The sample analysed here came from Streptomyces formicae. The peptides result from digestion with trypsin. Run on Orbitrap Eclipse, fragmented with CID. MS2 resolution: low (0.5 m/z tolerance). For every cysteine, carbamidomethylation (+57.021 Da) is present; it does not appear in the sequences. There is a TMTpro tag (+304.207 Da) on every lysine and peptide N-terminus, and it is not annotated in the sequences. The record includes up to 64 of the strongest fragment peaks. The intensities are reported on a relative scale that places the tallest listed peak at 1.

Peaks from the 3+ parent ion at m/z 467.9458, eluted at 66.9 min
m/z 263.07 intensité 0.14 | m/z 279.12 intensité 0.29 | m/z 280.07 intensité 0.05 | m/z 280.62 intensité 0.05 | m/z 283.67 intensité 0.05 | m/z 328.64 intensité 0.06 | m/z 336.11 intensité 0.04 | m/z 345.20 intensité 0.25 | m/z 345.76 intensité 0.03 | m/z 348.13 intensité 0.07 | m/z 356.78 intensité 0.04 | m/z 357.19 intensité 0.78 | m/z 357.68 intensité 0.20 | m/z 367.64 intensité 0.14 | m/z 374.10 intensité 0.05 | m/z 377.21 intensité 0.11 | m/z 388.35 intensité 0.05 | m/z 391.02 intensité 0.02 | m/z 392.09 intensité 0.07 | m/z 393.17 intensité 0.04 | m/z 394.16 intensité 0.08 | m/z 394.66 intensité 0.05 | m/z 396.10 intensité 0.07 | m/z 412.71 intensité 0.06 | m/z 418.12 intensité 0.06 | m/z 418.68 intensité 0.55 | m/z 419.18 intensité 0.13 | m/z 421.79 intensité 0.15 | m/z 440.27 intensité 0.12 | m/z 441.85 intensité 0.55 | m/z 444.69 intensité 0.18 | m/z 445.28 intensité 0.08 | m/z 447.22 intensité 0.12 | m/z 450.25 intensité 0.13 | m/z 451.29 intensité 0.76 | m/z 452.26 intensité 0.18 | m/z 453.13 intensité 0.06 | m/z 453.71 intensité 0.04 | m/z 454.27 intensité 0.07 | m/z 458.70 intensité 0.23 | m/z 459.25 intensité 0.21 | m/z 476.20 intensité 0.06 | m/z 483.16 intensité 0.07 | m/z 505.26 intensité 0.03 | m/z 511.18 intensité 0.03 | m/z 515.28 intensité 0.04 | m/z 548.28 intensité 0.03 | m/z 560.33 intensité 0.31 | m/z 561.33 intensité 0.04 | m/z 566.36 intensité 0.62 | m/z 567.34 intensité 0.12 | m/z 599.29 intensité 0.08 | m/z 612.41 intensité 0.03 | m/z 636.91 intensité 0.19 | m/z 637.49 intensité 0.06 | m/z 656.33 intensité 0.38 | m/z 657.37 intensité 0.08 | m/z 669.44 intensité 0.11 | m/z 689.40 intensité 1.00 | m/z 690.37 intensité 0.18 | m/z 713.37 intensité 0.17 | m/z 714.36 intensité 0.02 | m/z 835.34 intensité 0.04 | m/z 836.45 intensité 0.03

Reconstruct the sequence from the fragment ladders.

At charge 3+, a precursor m/z of 467.9458 gives a neutral mass of 1400.816 Da.

Reading the y ions from the C-terminus, with water plus a proton (19.018) as the start:
y1 451.29: +432.27 = K(+304.21)
y2 566.36: +115.07 = D
y3 713.37: +147.01 = F
From: last y ion; to: whole peptide (MH+); difference: 688.45 = a gap, left open

Stepping through the b ions from the N-terminus, beginning from a proton (1.007):
b2 447.22: +446.21 = tentatively A + A, after taking off the terminal +304.21
b3 560.33: +113.11 = L/I
b4 689.40: +129.07 = E
Step from the final b ion to the whole peptide (MH+ - H2O): 694.41 = a gap, left open

So far the sequence reads (446.21 Da)LEFDK, with masses in place of the unread parts. Leu and Ile weigh the same, so both are written L.

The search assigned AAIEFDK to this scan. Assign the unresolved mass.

446.21 Da is [TMTpro]-AA, whose residues add up to 446.281.
Calculated mass 1400.816 Da; observed 1400.816 Da.

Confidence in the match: firm
Interpreted peaks: b4(2+) 345.20, y3(2+) 357.19, b5(2+) 418.68, y4(2+) 421.79, b2 447.22, y1 451.29, y1 isotope 452.26, b6(2+) 476.20, y2-H2O 548.28, b3 560.33, b3 isotope 561.33, y2 566.36, y2 isotope 567.34, b4 689.40, b4 isotope 690.37, y3 713.37, y3 isotope 714.36